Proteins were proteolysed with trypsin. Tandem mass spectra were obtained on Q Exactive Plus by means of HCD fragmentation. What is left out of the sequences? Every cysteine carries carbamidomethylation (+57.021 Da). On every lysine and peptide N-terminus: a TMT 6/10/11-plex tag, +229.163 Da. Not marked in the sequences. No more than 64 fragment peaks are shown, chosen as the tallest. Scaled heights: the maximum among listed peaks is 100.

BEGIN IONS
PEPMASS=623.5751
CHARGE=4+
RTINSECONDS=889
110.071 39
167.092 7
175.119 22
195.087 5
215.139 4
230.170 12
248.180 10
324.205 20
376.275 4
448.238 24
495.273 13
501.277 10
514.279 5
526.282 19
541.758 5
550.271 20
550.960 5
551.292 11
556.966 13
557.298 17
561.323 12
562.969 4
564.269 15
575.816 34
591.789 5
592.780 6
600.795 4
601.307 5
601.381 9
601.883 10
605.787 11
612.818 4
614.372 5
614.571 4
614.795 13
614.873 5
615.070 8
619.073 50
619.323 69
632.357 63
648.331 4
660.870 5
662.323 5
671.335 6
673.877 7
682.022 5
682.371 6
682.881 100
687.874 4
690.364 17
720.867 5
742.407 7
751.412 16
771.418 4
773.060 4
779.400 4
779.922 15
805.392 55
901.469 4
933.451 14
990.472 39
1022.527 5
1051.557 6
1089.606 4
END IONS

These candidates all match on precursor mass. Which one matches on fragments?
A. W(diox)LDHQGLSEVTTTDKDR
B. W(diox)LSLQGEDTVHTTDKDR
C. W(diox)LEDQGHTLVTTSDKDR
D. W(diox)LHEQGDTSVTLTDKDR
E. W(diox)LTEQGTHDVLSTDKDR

Which one? C, W(diox)LEDQGHTLVTTSDKDR.

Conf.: probable
Interpreted peaks: 110.071: imm(H), 167.092: internal GH-28, 175.119: y1, 195.087: internal GH, 215.139: internal TL, 230.170: cleaved tag, 324.205: y3^2+, 448.238: b1, 501.277: y11^3+, 526.282: y7^2+, 561.323: b2, 562.969: y13^3+, 564.269: b7^2+, 575.816: y8^2+, 601.307: y14^3+, 605.787: b8-18^2+, 614.795: b8^2+, 619.073: precursor-18^4+, 619.323: precursor-17^4+, 632.357: y9^2+, 662.323: b9-18^2+, 671.335: b9^2+, 673.877: y10-18^2+, 682.022: y16^3+, 682.881: y10^2+, 690.364: b3, 720.867: b10^2+, 742.407: y11-18^2+, 751.412: y11^2+, 773.060: b16^3+, 779.922: y12^2+, 805.392: b4, 901.469: y14^2+, 933.451: b5, 990.472: b6, 1022.527: y16^2+, 1051.557: y7